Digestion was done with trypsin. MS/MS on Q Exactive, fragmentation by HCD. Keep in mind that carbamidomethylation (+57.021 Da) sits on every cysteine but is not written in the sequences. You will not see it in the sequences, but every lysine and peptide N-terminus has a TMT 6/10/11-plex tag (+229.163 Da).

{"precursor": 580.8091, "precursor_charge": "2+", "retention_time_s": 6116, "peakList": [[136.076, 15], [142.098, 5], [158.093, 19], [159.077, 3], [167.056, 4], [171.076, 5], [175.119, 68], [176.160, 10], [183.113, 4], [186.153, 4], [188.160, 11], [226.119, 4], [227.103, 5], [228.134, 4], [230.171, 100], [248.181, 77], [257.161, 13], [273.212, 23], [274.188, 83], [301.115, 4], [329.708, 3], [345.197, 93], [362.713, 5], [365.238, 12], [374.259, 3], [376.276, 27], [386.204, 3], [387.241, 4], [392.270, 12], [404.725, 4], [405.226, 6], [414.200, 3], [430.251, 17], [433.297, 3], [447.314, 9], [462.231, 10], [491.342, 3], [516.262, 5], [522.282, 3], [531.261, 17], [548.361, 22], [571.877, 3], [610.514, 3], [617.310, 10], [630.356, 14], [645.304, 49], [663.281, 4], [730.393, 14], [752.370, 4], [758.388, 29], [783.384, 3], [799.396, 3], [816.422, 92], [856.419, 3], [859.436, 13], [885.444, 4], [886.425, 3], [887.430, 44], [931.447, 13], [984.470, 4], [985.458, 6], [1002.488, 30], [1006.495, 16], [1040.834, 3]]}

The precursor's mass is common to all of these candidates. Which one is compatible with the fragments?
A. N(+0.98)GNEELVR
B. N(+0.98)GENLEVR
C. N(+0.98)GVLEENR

(B)

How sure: 0.99
What each peak is:
m/z 230.17: cleaved tag
m/z 345.20: b1
m/z 816.42: y7
m/z 274.19: y2
m/z 175.12: y1
m/z 645.30: b4
m/z 887.43: b6
m/z 758.39: b5
m/z 158.09: y1-NH3
m/z 531.26: b3
m/z 630.36: y5
m/z 730.39: a5
m/z 257.16: y2-NH3
m/z 859.44: a6
m/z 617.31: a4
m/z 301.12: int GEN
m/z 228.13: int NL
m/z 386.20: y3-NH3
m/z 414.20: int GENL
m/z 799.40: y7-NH3